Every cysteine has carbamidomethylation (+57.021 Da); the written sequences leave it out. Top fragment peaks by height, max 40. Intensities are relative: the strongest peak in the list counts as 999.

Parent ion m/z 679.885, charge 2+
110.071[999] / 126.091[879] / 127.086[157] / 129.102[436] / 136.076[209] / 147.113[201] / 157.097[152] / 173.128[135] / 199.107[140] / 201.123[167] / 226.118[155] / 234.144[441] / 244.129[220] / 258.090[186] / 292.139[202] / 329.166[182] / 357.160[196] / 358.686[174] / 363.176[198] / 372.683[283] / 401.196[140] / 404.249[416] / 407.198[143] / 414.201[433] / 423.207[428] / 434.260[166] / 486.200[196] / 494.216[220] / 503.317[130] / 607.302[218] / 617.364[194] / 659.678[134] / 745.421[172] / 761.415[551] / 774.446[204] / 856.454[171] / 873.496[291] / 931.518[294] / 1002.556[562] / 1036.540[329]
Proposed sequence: GVSLAK(ac)GGNVSLSK (99%)
Molecular formula: C58H103N17O20
Calculated monoisotopic mass: 1357.7565 Da
Explained intensity: 37%
Protein: Tellurium resistance protein (terD, Q8CK50)
Species: Streptomyces coelicolor
Ion assignments:
110.071[999] = ? / 126.091[879] = imm. K(ac)-NH3 / 127.086[157] = ? / 129.102[436] = a2+ / 136.076[209] = ? / 147.113[201] = y1+ / 157.097[152] = b2+ / 173.128[135] = ? / 199.107[140] = ? / 201.123[167] = ? / 226.118[155] = b3-H2O+ / 234.144[441] = y2+ / 244.129[220] = b3+ / 258.090[186] = ? / 292.139[202] = ? / 329.166[182] = ? / 357.160[196] = ? / 358.686[174] = ? / 363.176[198] = ? / 372.683[283] = ? / 401.196[140] = ? / 404.249[416] = ? / 407.198[143] = ? / 414.201[433] = ? / 423.207[428] = ? / 434.260[166] = y4+ / 486.200[196] = ? / 494.216[220] = ? / 503.317[130] = ? / 607.302[218] = ? / 617.364[194] = ? / 659.678[134] = ? / 745.421[172] = ? / 761.415[551] = y8+ / 774.446[204] = ? / 856.454[171] = ? / 873.496[291] = ? / 931.518[294] = y9+ / 1002.556[562] = y10+ / 1036.540[329] = ?

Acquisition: The sample derives from Streptomyces coelicolor. Recorded for this sample: strain: M145; material: mycelium cells; medium: TSB with 50 mM glucose; time: log phase, 2 days. The sample was digested using trypsin. Instrument: Q Exactive HF-X (fragmentation by HCD).